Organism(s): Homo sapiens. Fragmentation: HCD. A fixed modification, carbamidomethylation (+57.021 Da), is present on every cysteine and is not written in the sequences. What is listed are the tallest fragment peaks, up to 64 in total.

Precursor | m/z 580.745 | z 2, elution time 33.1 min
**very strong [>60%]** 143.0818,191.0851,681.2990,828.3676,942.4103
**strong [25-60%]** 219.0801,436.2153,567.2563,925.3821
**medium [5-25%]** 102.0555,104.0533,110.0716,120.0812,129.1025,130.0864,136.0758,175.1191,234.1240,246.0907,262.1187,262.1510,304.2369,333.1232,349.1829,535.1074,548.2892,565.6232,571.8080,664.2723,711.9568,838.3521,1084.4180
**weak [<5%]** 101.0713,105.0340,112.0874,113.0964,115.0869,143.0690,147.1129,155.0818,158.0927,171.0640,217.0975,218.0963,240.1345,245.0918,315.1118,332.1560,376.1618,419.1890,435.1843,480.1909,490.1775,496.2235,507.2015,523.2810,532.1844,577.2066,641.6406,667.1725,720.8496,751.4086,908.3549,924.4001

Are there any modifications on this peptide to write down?
No, there is none to report.

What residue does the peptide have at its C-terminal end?
R (arginine).

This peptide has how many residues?
10 amino acid residues.

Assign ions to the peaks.
| m/z | ion |
|---|---|
| 175.1191 | y1 +R |
| 262.1510 | y2 +S |
| 349.1829 | y3 +S |
| 436.2153 | y4 +S |
| 567.2563 | y5 +M |
| 681.2990 | y6 +N |
| 828.3676 | y7 +F |
| 942.4103 | y8 +N |
| 219.0801 | b2 +SM |
| 333.1232 | b3 +N |
| 480.1909 | b4 +F |
| 158.0927 | y1-17 |
| 332.1560 | y3-17 |
| 419.1890 | y4-17 |
| 664.2723 | y6-17 |
| 924.4001 | y8-18 |
| 925.3821 | y8-17 |
| 315.1118 | b3-18 |
| 577.2066 | b5-17 |
| 191.0851 | a2 |
| 218.0963 | internal MN-28 |
| 234.1240 | internal NF-28 |
| 246.0907 | internal MN |
| 262.1187 | internal NF |
| 376.1618 | internal NFN |
| 507.2015 | internal MNFN |
| 104.0533 | M immonium |
| 112.0874 | R-17 immonium |
| 120.0812 | F immonium |

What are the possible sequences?
SMNFNMSSSR
Assignment confidence: very high, 99%
Alternative assignments: none

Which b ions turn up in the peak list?
b2, b3 and b4.